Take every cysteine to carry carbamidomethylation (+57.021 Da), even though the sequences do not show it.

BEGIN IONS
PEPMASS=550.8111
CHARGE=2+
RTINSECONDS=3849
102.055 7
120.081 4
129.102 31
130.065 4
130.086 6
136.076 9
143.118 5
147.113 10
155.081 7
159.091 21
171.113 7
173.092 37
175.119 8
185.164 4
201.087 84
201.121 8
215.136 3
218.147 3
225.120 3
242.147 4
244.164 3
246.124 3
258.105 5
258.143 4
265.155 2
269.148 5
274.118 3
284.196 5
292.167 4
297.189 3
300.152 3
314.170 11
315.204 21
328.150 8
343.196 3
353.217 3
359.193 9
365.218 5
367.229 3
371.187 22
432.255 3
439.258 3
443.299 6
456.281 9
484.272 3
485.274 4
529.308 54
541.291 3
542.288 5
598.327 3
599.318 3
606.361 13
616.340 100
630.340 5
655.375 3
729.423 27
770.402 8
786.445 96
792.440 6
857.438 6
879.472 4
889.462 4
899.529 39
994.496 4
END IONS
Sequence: AELGISPGTVR isolated at M+1 (confidence 90%) / TASLRSPGGVR (confidence 5%)
Elemental formula: C47H82N14O16
Bonds covered: 7 of 10
Precursor neutral mass: 1099.608 Da (M+1 peak)
Residues the ladder does not order: A1-E2, G8-V10
Annotated peaks (top candidate):
175.119	y1
432.255	y4
529.308	y5
265.155	y5^2+
616.340	y6
729.423	y7
365.218	y7^2+
786.445	y8
899.529	y9
201.087	b2
314.170	b3
484.272	b5
598.327	y6-H2O
599.318	y6-NH3
173.092	a2
456.281	a5
143.118	internal LG-CO
155.081	internal PG
171.113	internal LG
258.143	internal GIS
284.196	internal LGI
300.152	internal ELG
102.055	immonium E
Likely co-fragmented peptide: KLQDGLDSWYKPAK (3+, m/z 550.29): y1 147.113, y3 315.204, y4 443.299, b4 485.274, b5 542.288, y5 606.361, b6 655.375, b7 770.402, y6 792.440, b8 857.438, y7 879.472, y8 994.496

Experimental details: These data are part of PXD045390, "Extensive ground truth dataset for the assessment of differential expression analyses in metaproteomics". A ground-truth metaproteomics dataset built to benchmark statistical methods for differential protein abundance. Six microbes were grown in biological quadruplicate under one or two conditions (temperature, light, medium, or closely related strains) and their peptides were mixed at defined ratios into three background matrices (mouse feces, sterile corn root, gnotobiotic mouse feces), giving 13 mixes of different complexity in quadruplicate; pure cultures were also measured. The digest was prepared with trypsin. Mass spectrometer Orbitrap Exploris 480, fragmentation HCD.